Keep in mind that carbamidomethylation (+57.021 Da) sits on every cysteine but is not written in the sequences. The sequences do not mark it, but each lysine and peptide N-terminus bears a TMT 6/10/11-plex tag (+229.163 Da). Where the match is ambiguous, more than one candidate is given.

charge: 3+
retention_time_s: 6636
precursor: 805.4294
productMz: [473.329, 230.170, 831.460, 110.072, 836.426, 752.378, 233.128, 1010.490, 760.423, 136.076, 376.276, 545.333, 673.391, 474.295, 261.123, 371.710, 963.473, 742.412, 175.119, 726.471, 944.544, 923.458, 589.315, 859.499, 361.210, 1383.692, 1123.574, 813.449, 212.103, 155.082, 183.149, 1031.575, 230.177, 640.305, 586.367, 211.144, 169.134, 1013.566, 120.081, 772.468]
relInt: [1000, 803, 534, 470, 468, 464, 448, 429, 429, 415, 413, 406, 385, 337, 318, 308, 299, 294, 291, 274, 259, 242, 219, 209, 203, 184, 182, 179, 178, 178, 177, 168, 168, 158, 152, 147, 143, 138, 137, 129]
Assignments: y1 at 175.119, y5 at 640.305, y7 at 836.426, y8 at 923.458, y9 at 1010.490, y10 at 1123.574, y12 at 1383.692, b1 at 361.210, b2 at 474.295, b3 at 545.333, b4 at 673.391, b5 at 760.423, b6 at 831.460, b7 at 944.544, b8 at 1031.575, b5-H2O at 742.412, b6-H2O at 813.449, b8-H2O at 1013.566, int PY-CO at 233.128, int PY at 261.123, immonium Y at 136.076, cleaved tag at 230.170
Assignment: MLAQSALSPYLSSPVSSYQR
Assignment confidence: confident
Formula: C104[13C]4H173N26[15N]O33S
Precursor error: +6.2 ppm
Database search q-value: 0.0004
Protein match: RNA-binding motif, single-stranded-interacting protein 2 (RBMS2, Q15434)
Protein positions: 273-292
Measured neutral mass: 2413.266 Da

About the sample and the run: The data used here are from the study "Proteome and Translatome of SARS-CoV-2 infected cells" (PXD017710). The biological material was derived from Homo sapiens. The sample: run type: fraction series; material: cells; fraction: 7. Enzyme used for proteolysis: trypsin. MS2 spectra: HCD, acquired on Q Exactive HF.